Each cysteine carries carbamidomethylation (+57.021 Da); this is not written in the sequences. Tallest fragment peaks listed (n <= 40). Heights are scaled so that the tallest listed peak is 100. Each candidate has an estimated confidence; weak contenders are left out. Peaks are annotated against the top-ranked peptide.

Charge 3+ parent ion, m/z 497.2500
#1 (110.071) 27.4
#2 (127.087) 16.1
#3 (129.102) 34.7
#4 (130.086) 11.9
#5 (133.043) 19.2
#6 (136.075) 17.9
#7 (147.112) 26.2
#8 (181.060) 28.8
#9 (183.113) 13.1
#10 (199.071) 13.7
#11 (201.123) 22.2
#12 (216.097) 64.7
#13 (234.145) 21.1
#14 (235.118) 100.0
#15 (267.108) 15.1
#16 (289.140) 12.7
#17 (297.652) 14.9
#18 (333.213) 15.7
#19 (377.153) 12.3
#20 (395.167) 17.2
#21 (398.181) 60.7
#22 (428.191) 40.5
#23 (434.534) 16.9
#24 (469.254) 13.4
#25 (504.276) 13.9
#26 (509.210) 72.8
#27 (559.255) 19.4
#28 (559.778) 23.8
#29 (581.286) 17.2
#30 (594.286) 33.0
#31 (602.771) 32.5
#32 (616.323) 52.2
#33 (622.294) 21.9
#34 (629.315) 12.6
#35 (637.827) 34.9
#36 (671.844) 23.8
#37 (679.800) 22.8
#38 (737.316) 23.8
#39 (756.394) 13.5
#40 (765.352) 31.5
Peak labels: 110.071 -> imm. H, 129.102 -> y1-H2O+, 130.086 -> y1-NH3+, 136.075 -> imm. Y, 147.112 -> y1+, 199.071 -> b2-NH3+, 216.097 -> b2+, 234.145 -> y2+, 333.213 -> y3+, 581.286 -> y9++, 629.315 -> y10-NH3++, 637.827 -> y10++, 756.394 -> y6+
Best hit: SQLNQYHK[Carbamyl]DVSK
Match probability: 0.90
PTMs: carbamylation on K8; Calculated monoisotopic mass: 1488.7321 Da; Precursor mass error: -2.6 ppm; Explained intensity: 29%; Protein match: Protein POF1B (POF1B, Q8WVV4); Residues: 480-491; Species: Homo sapiens; Stretches of unproven order: S1-Q2, N4-Y6, H7-D9

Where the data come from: Sampled organism(s): Homo sapiens. Cleavage enzyme: trypsin. MS instrument: Orbitrap Exploris 480 | fragmentation: HCD.